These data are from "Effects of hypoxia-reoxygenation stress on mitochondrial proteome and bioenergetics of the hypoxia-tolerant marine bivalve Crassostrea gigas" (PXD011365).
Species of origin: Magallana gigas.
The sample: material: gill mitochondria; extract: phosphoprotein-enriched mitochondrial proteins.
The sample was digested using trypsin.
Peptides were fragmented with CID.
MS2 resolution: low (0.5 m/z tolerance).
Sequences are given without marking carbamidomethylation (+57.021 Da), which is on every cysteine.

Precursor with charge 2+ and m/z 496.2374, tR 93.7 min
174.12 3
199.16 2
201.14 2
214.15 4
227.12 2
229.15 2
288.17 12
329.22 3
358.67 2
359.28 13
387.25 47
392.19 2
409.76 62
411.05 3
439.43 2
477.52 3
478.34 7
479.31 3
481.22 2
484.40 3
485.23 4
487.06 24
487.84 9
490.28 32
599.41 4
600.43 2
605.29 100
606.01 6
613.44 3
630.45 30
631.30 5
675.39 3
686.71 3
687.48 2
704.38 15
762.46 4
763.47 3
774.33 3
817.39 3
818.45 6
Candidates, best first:
  [Acetyl]-MNVDPAFR (confidence 99%)
Mods: acetylation on the N-terminus
Elemental formula: C43H66N12O13S
Theoretical neutral mass: 990.4593 Da
Mass error: +1.0 ppm
Bonds covered: 6 of 7
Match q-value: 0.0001
Identified fragments:
174.12  b1
288.17  b2
359.28  a3
387.25  b3
409.76  y7²⁺
485.23  b4-NH3
487.06  precursor-H2O²⁺
490.28  y4
599.41  b5
600.43  b5 iso1
605.29  y5
704.38  y6
817.39  b7
818.45  y7